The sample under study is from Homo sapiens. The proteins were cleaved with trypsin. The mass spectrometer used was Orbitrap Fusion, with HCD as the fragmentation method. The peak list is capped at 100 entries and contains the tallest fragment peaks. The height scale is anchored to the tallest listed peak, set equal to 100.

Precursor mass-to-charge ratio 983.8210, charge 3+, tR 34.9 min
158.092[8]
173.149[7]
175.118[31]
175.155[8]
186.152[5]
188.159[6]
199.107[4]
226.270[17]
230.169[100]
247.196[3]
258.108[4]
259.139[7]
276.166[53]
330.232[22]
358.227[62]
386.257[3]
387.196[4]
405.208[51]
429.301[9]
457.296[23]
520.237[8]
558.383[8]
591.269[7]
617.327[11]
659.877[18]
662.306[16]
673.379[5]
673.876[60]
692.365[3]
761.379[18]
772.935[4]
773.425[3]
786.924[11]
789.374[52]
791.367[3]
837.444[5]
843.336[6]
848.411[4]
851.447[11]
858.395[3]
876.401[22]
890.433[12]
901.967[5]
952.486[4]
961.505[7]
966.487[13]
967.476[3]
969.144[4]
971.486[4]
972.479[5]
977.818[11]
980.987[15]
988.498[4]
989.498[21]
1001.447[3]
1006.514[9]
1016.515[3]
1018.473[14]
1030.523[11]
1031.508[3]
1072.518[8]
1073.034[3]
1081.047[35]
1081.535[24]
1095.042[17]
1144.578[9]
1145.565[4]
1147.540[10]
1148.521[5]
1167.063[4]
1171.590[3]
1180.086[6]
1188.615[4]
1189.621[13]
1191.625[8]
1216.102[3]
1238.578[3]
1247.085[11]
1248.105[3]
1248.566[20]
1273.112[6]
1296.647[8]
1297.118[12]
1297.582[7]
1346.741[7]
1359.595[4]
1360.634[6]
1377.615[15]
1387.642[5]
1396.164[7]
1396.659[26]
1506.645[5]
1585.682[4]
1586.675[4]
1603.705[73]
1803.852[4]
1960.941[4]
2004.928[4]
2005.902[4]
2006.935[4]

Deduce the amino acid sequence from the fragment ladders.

The precursor at m/z 983.8210, charge 3+, has a neutral mass of 2948.441 Da.

We read the y series from the C-terminus, starting from water plus a proton (19.018):
y1 175.118: +156.100 = R
y2 276.166: +101.048 = T
y3 405.208: +129.042 = E
y4 520.237: +115.029 = D
y5 591.269: +71.032 = A
y6 662.306: +71.037 = A
y7 761.379: +99.073 = V
y8 890.433: +129.054 = E
y9 1018.473: +128.040 = Q
y11 1248.566: +230.093 = a gap that fits E + T, or M + V (order open)
y12 1377.615: +129.049 = E
y13 1506.645: +129.030 = E
y14 1603.705: +97.060 = P
From the last y ion to the whole peptide (MH+): 1345.74 = an unread stretch

b series, reading in from the N-terminus, initial value a proton (1.007):
b1 358.227: +357.220 = Q with the terminal +229.16
b2 457.296: +99.069 = V
b3 617.327: +160.031 = C(+57.02)
b5 789.374: +172.047 = a gap that fits D + G (order open)
b6 876.401: +87.027 = S
b7 989.498: +113.097 = L/I
b8 1346.741: +357.243 = K(+229.16)

Partial sequence: [TMT6plex]-QVC[Carbamidomethyl][gap 172.047]SLK[TMT6plex]PEE[gap 230.093]QEVAADETR. L = Leu or Ile.

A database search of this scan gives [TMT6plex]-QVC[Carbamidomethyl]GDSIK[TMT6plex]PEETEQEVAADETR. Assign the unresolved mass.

- GD: calculated 172.048, observed 172.047
- TE: calculated 230.090, observed 230.093
Calculated mass 2948.444 Da; observed 2948.441 Da.

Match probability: 99%
Peak assignments: 230.169 (cleaved tag), 1603.705 (y14), 358.227 (b1), 673.876 (b8(2+)), 276.166 (y2), 789.374 (b5), 405.208 (y3), 1081.047 (y17(2+)), 175.118 (y1), 457.296 (b2), 330.232 (a1), 876.401 (b6), 989.498 (b7), 1248.566 (y11), 761.379 (y7), 1095.042 (b15(2+)), 662.306 (y6), 1377.615 (y12), 980.987 (y15(2+)), 1018.473 (y9), 966.487 (b13(2+)), 890.433 (y8), 851.447 (b11(2+)), 1247.085 (y20(2+)), 1030.523 (b14(2+)), 786.924 (b10(2+)), 617.327 (b3), 977.818 (precursor-H2O(3+)), 1147.540 (y10), 1144.578 (b16(2+)), 429.301 (a2), 158.092 (y1-NH3), 520.237 (y4), 1072.518 (y17-NH3(2+)), 558.383 (int SIK[TMT6plex]), 591.269 (y5), 1346.741 (b8), 259.139 (y2-NH3), 1273.112 (b19(2+)), 1180.086 (b17(2+)), 901.967 (b12(2+)), 972.479 (b7-NH3), 1506.645 (y13), 258.108 (int EQ), 1167.063 (y19(2+)), 1359.595 (y12-H2O), 971.486 (b7-H2O), 387.196 (y3-H2O), 1960.941 (y15), 1586.675 (y14-NH3), 848.411 (a6), 1585.682 (y14-H2O), 1001.447 (y9-NH3), 858.395 (b6-H2O), 1171.590 (b17-NH3(2+)), 1238.578 (y20-NH3(2+))